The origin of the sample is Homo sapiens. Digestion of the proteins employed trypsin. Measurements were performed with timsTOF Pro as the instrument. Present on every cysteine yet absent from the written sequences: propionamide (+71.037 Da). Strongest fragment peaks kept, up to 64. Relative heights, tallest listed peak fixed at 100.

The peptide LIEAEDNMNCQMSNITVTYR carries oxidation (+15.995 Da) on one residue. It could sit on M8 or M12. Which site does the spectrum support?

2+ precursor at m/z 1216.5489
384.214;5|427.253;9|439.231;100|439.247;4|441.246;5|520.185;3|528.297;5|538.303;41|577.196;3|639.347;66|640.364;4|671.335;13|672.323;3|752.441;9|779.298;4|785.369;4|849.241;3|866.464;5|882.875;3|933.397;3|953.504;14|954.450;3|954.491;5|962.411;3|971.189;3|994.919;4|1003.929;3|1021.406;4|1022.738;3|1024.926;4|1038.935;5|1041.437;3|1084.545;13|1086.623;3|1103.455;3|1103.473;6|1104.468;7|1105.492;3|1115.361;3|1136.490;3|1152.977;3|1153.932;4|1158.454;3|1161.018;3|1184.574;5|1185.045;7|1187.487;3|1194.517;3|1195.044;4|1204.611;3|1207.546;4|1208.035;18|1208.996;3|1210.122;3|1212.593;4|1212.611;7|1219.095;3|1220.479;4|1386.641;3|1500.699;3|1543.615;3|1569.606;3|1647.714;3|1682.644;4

The site is M8, and the peptide is written LIEAEDNM[Oxidation]NCQMSNITVTYR. With the modification on M8 there is a fit to y9 at 1084.545, y10 at 1212.611 and b10 at 1220.479; with it on M12 there is not.

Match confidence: 99%
What each peak is: 427.253 -> b4, 439.231 -> y3, 538.303 -> y4, 639.347 -> y5, 671.335 -> b6, 752.441 -> y6, 785.369 -> b7, 866.464 -> y7, 953.504 -> y8, 994.919 -> y16-NH3^2+, 1038.935 -> y17^2+, 1084.545 -> y9, 1103.473 -> y18^2+, 1207.546 -> p-H2O^2+, 1208.035 -> p-NH3^2+, 1212.611 -> y10, 1220.479 -> b10, 1386.641 -> y11, 1500.699 -> y12, 1647.714 -> y13